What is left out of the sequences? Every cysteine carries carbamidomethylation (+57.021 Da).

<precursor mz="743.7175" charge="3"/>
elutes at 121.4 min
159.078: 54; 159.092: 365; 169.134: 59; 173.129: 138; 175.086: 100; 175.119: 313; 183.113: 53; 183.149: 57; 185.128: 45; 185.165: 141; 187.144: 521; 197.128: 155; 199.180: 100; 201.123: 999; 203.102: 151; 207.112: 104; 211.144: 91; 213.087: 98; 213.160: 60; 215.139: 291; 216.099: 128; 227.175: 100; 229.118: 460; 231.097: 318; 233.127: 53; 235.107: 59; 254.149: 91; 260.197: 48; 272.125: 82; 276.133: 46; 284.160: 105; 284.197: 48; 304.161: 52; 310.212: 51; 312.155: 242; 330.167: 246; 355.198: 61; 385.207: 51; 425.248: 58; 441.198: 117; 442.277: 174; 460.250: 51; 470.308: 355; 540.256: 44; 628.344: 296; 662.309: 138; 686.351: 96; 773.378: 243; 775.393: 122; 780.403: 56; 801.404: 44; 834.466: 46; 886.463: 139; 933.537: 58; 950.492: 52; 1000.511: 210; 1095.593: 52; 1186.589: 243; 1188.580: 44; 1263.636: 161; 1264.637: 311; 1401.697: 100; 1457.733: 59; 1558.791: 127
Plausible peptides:
1) DLTEVITGTLWNLSSHDSIK: 0.99
Mods: none
Chemical formula: C98H157N25O34
Mass error: -0.8 ppm
Backbone bonds with an ion: 10 of 19
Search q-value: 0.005
Protein match: Catenin delta-1 (CTNND1, O60716)
Order taken from the database: D1-L2, E4-I6, G8-L10, S15-S18, I19-K20
Peaks accounted for: 159.092 = immonium W | 201.123 = a2 | 229.118 = b2 | 260.197 = y2 | 312.155 = b3-H2O | 330.167 = b3 | 441.198 = b4-H2O | 540.256 = b5-H2O | 686.351 = y6 | 773.378 = y7 | 886.463 = y8 | 950.492 = y17²⁺ | 1000.511 = y9 | 1186.589 = y10 | 1457.733 = y13 | 1558.791 = y14

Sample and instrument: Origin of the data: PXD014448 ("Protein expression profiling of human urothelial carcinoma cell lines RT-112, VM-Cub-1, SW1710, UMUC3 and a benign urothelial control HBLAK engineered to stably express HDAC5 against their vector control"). Biological source: Homo sapiens. Sample details: strain: RT-112; material: cultured cells; genotype: empty vector control; health: urothelial carcinoma; medium: DMEM GlutaMAX with 10% fetal calf serum. Proteins were digested with trypsin. MS/MS on Q Exactive, fragmentation by HCD.